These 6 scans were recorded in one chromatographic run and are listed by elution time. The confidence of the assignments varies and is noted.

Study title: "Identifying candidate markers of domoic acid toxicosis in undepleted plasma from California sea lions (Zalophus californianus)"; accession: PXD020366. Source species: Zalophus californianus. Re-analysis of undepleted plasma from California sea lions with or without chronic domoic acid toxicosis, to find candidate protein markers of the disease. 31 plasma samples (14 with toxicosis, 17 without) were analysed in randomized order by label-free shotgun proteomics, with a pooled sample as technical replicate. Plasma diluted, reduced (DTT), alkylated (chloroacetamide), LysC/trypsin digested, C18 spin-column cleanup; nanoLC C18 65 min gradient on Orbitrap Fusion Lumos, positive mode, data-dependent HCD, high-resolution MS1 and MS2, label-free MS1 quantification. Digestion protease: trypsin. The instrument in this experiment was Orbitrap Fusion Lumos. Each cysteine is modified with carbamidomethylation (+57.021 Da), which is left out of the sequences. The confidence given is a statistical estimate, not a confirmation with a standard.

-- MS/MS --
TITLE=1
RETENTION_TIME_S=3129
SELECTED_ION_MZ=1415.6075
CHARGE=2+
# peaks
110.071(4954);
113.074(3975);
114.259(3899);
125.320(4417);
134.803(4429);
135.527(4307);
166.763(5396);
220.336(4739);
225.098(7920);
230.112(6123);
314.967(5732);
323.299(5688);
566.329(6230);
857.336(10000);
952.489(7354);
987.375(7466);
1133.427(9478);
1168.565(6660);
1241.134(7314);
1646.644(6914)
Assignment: HSQNTCEEFSQQADSEGCFTQLVK (prob. 60%)
Precursor neutral mass: 2829.200 Da
Interpreted peaks:
- imm. H, 110.071
- b_2, 225.098
- y_8, 952.489
- b_9, 1133.427
- y_10, 1168.565

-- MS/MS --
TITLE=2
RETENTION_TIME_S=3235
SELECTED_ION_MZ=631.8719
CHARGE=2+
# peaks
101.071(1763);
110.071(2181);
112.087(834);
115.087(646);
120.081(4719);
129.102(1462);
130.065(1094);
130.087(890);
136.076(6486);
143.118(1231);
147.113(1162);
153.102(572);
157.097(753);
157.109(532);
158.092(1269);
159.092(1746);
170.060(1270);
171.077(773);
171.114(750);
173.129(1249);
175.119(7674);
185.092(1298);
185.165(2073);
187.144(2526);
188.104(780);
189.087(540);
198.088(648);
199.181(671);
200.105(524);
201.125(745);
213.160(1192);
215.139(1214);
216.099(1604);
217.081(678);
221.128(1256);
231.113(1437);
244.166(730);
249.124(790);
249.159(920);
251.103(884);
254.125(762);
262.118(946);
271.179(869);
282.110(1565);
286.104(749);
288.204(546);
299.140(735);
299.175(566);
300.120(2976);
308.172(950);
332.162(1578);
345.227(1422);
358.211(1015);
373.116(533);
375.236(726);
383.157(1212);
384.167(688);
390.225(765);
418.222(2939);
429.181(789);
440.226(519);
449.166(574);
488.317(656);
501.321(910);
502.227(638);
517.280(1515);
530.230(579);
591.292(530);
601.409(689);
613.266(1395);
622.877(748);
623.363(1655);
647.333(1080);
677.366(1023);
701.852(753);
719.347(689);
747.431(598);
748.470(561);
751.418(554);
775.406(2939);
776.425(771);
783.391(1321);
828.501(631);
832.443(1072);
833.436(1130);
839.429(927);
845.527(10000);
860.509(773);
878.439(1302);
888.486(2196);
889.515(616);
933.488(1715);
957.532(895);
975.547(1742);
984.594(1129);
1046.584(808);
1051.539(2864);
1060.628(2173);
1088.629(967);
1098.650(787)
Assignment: FNRPFLLSIR (prob. 99%)
Explained intensity: 35%
Organism: Zalophus californianus
Precursor neutral mass: 1261.729 Da
Interpreted peaks:
- imm. R-NH3, 112.087
- imm. F, 120.081
- y_1-H2O, 157.109
- y_1-NH3, 158.092
- y_1, 175.119
- b_2, 262.118
- y_2-NH3, 271.179
- y_2, 288.204
- y_3-NH3, 358.211
- y_3, 375.236
- a_3, 390.225
- b_3, 418.222
- y_4, 488.317
- y_8++, 501.321
- y_5, 601.409
- p-H2O++, 622.877
- p-NH3++, 623.363
- y_6, 748.470
- y_7-NH3, 828.501
- y_7, 845.527
- b_8-H2O, 957.532
- b_8, 975.547
- y_8-NH3, 984.594
- a_9, 1060.628
- b_9, 1088.629
- y_9-NH3, 1098.650

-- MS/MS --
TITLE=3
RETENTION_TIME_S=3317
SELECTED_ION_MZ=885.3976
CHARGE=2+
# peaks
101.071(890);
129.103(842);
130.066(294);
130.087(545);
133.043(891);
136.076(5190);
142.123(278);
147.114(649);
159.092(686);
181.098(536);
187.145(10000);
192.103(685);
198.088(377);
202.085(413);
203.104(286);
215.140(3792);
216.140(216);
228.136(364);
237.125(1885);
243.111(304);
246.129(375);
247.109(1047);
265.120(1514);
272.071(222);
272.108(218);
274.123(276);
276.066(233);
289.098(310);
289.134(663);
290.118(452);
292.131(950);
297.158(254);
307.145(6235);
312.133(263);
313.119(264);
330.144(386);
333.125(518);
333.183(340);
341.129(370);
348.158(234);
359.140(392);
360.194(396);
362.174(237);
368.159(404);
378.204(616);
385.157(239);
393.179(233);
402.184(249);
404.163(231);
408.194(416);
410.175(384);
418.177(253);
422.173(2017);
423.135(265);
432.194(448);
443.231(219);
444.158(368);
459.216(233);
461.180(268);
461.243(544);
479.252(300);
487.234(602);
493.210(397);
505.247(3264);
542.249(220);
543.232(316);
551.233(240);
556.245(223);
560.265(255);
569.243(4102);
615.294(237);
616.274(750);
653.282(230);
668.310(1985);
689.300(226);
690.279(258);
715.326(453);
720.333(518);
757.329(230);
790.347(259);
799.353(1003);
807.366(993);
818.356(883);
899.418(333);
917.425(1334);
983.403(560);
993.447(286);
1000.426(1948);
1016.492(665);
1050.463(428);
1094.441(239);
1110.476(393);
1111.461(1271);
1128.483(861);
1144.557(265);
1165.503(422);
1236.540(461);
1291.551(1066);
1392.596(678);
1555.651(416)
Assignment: TIYTYQNSMVFDCK (prob. 99%)
Explained intensity: 71%
Organism: Zalophus californianus
Precursor neutral mass: 1768.781 Da
Interpreted peaks:
- imm. Q, 101.071
- y_1-H2O, 129.103
- y_1-NH3, 130.087
- imm. C(cam), 133.043
- imm. Y, 136.076
- y_1, 147.114
- a_2, 187.145
- internal-NS, 202.085
- b_2, 215.140
- internal-YT-CO, 237.125
- internal-QN, 243.111
- internal-YT-H2O, 247.109
- internal-YT, 265.120
- internal-DC, 276.066
- y_2-H2O, 289.134
- y_2-NH3, 290.118
- internal-YQ, 292.131
- y_2, 307.145
- internal-QNS-H2O, 312.133
- internal-QNS, 330.144
- internal-NSM, 333.125
- b_3-H2O, 360.194
- internal-VFD, 362.174
- b_3, 378.204
- internal-TYQ, 393.179
- y_3-H2O, 404.163
- y_3, 422.173
- internal-FDC, 423.135
- internal-NSMV, 432.194
- internal-QNSM, 461.180
- b_4-H2O, 461.243
- b_4, 479.252
- internal-YQNS, 493.210
- y_4-H2O, 551.233
- internal-YTYQ, 556.245
- y_4, 569.243
- y_5, 668.310
- y_6, 799.353
- y_8-NH3, 983.403
- y_8, 1000.426
- y_9-H2O, 1110.476
- y_9-NH3, 1111.461
- y_9, 1128.483
- y_10, 1291.551
- y_11, 1392.596
- y_12, 1555.651
Probably co-isolated: TTGGKDEEVVQCLADGWSSQPTCK (3+), giving b_2 203.104, y_3 408.194, y_4 505.247, y_6 720.333, y_7 807.366, b_8 818.356, b_9 917.425, y_8 993.447, b_10 1016.492, b_11 1144.557, y_10 1165.503, y_11 1236.540

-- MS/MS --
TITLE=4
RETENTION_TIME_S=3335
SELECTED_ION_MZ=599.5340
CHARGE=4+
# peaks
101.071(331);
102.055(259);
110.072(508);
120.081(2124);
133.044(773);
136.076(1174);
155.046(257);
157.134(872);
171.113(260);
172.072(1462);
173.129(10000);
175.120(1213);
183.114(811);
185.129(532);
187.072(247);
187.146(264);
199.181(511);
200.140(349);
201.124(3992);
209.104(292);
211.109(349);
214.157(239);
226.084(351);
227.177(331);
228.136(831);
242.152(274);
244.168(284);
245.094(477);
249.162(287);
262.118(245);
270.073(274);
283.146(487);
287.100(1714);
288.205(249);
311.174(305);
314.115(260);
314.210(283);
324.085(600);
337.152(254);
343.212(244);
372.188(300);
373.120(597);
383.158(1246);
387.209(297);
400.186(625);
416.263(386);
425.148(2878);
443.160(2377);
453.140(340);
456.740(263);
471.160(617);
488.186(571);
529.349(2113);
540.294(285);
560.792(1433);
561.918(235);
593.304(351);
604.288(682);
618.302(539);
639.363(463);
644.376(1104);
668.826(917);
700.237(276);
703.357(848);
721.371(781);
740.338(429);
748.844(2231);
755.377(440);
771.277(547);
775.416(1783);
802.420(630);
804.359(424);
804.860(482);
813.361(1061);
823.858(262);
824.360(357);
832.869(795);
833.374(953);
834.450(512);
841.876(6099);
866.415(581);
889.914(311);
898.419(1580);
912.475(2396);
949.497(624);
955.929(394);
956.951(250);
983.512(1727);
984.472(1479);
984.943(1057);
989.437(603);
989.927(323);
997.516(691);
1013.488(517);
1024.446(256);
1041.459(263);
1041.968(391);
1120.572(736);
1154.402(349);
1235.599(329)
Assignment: SLLNGDIGECTDHAHMDLQLR (prob. 99%)
Explained intensity: 63%
Organism: Zalophus californianus
Precursor neutral mass: 2394.107 Da
Interpreted peaks:
- imm. Q, 101.071
- imm. E, 102.055
- imm. H, 110.072
- imm. C(cam), 133.044
- internal-IG, 171.113
- internal-NG, 172.072
- a_2, 173.129
- y_1, 175.120
- b_2-H2O, 183.114
- internal-GE, 187.072
- internal-LL-CO, 199.181
- internal-LN-CO, 200.140
- b_2, 201.124
- internal-HA, 209.104
- internal-LQ-CO, 214.157
- internal-LL, 227.177
- internal-LN, 228.136
- internal-LQ, 242.152
- internal-NGD, 287.100
- y_2, 288.205
- b_3, 314.210
- internal-LNGD, 400.186
- y_3, 416.263
- y_7++, 456.740
- y_4, 529.349
- y_9++, 560.792
- y_10++, 618.302
- y_5, 644.376
- y_11++, 668.826
- y_12-NH3++, 740.338
- y_12++, 748.844
- y_6, 775.416
- y_13-H2O++, 804.359
- y_13-NH3++, 804.860
- y_13++, 813.361
- y_14-H2O++, 832.869
- y_14-H2O++ 13C, 833.374
- y_14++, 841.876
- y_15-NH3++, 889.914
- y_15++, 898.419
- y_7, 912.475
- y_16++, 955.929
- y_8, 983.512
- y_18++, 1041.459
- y_18++ 13C, 1041.968
- y_9, 1120.572
- y_10, 1235.599
Probably co-isolated: AIFYVNM[Oxidation]PAR (2+), giving b_2 185.129, y_3 343.212, y_5 604.288, y_6 703.357, y_8 1013.488

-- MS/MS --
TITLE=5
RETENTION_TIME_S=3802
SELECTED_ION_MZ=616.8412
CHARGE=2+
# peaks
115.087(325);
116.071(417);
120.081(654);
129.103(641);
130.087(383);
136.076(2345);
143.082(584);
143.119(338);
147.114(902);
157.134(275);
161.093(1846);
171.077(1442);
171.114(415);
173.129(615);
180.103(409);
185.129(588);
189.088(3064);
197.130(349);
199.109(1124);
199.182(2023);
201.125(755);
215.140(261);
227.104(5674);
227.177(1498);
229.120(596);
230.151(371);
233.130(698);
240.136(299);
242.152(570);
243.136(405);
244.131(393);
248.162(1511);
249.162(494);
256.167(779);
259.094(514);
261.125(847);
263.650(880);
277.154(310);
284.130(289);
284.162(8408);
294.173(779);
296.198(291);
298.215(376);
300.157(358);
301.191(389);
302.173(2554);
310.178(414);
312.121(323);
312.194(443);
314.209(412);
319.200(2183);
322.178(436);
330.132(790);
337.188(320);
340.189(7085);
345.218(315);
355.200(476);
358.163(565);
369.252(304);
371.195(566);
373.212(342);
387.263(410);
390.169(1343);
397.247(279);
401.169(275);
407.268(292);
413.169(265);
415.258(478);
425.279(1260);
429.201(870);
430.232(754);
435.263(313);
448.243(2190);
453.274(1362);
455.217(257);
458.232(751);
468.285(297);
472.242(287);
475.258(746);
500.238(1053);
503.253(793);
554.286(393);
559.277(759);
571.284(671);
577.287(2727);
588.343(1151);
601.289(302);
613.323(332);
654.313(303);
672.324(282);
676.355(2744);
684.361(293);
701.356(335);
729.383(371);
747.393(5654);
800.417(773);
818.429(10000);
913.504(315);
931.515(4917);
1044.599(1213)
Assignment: TSLLAAVEEATK (prob. 99%)
Explained intensity: 65%
Organism: Zalophus californianus
Precursor neutral mass: 1231.668 Da
Interpreted peaks:
- internal-AA-CO, 115.087
- y_1-H2O, 129.103
- y_1-NH3, 130.087
- internal-AA, 143.082
- internal-AV-CO, 143.119
- y_1, 147.114
- internal-LA-CO, 157.134
- a_2, 161.093
- b_2-H2O, 171.077
- internal-AV, 171.114
- internal-SL-CO, 173.129
- internal-LA, 185.129
- b_2, 189.088
- internal-LL-CO, 199.182
- internal-SL, 201.125
- internal-LL, 227.177
- internal-VE, 229.120
- y_2-H2O, 230.151
- internal-AAV, 242.152
- y_2, 248.162
- internal-LAA, 256.167
- internal-EE, 259.094
- b_3-H2O, 284.162
- internal-SLL-H2O, 296.198
- internal-LLA, 298.215
- internal-AVE, 300.157
- y_3-H2O, 301.191
- b_3, 302.173
- internal-EEA-H2O, 312.121
- internal-SLL, 314.209
- y_3, 319.200
- internal-EEA, 330.132
- internal-VEE, 358.163
- internal-LLAA, 369.252
- internal-AAVE, 371.195
- a_4, 387.263
- b_4-H2O, 397.247
- b_4, 415.258
- internal-AVEE, 429.201
- y_4-H2O, 430.232
- y_4, 448.243
- b_5-H2O, 468.285
- y_5-H2O, 559.277
- y_5, 577.287
- y_6, 676.355
- y_7-H2O, 729.383
- y_7, 747.393
- y_8-H2O, 800.417
- y_8, 818.429
- y_9-H2O, 913.504
- y_9, 931.515
- y_10, 1044.599

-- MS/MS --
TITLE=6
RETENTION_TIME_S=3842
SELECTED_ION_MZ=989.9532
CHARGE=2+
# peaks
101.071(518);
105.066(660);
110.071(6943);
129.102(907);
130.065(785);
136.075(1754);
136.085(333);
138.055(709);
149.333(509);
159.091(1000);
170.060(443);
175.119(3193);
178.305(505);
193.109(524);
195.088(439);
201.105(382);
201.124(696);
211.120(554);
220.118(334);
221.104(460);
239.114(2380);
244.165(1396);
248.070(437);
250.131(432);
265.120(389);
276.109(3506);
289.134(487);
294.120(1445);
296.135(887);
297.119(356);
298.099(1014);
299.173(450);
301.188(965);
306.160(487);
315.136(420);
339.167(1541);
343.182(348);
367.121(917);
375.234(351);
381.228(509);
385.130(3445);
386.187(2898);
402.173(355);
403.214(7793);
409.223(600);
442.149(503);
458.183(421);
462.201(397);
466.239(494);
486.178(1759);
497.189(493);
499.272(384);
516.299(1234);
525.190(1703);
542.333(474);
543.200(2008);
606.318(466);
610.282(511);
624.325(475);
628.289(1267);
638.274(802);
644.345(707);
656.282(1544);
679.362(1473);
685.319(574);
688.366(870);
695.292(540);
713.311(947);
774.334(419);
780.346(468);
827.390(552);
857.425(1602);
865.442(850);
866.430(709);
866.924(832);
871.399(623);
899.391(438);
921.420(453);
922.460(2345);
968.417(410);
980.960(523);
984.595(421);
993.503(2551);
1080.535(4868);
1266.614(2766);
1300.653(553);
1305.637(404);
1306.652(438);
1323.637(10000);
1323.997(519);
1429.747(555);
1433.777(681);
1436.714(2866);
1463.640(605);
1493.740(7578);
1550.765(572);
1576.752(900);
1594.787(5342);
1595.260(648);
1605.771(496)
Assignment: SCHTGLGWSAGWYIPMR (prob. 99%)
Explained intensity: 73%
Organism: Zalophus californianus
Precursor neutral mass: 1977.892 Da
Interpreted peaks:
- imm. H, 110.071
- imm. Y, 136.075
- imm. W, 159.091
- y_1, 175.119
- internal-HT-CO, 211.120
- internal-HT-H2O, 221.104
- internal-HT, 239.114
- b_2, 248.070
- y_2-NH3, 289.134
- internal-HTG, 296.135
- internal-CH, 298.099
- y_2, 306.160
- b_3-H2O, 367.121
- b_3, 385.130
- y_3-NH3, 386.187
- y_3, 403.214
- internal-HTGL, 409.223
- a_4, 458.183
- b_4, 486.178
- y_4-NH3, 499.272
- y_4, 516.299
- b_5-H2O, 525.190
- b_5, 543.200
- a_6, 628.289
- b_6-H2O, 638.274
- b_6, 656.282
- y_5, 679.362
- b_7-H2O, 695.292
- b_7, 713.311
- y_15-H2O++, 857.425
- y_6, 865.442
- y_15++, 866.430
- y_15++ 13C, 866.924
- b_8, 899.391
- y_7, 922.460
- b_9-H2O, 968.417
- p-H2O++, 980.960
- y_8, 993.503
- y_9, 1080.535
- y_10, 1266.614
- y_11-H2O, 1305.637
- y_11, 1323.637
- y_12, 1436.714
- y_13, 1493.740
- y_14, 1594.787